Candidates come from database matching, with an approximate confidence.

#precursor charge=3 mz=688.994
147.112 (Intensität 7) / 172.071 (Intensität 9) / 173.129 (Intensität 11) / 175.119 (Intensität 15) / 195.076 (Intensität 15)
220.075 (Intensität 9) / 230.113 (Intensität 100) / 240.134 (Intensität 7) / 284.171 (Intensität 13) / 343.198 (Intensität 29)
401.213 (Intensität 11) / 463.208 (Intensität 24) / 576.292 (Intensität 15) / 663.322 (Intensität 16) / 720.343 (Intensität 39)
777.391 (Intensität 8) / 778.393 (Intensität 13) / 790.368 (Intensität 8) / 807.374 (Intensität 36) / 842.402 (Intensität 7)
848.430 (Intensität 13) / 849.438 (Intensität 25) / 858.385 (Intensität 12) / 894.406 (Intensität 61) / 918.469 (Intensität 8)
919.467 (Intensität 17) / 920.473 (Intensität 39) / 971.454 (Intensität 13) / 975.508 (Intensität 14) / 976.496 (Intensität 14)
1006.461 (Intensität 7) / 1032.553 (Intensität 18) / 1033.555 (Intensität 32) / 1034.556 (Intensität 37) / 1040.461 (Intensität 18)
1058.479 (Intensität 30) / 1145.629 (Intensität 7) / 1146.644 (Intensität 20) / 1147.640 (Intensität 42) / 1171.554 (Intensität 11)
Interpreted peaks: 175.12 [y1+ +R]; 463.21 [y3+ +C[Carbamidomethyl]Q]; 576.29 [y4+ +L]; 663.32 [y5+ +S]; 720.34 [y6+ +G]; 807.37 [y7+ +S]; 894.41 [y8+ +S]; 842.40 [b8+]; 971.45 [b9+ +E]; 1058.48 [b10+ +S]; 1171.55 [b11+ +L]; 1040.46 [b10-H2O+]
Top candidate: KPPEFEGGESLSSGSLC[Carbamidomethyl]QR
Assignment confidence: firm
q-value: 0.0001
Protein match: Serine/threonine-protein kinase MARK1 (Mark1, Q8VHJ5)
Organism: Mus musculus
Residues whose order the peaks leave open: K1-G8, C17-Q18

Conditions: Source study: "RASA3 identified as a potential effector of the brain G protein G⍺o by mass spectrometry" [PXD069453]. Sampled organism(s): Mus musculus. Protein cleavage by trypsin. Instrument and fragmentation method: Q Exactive Plus, HCD.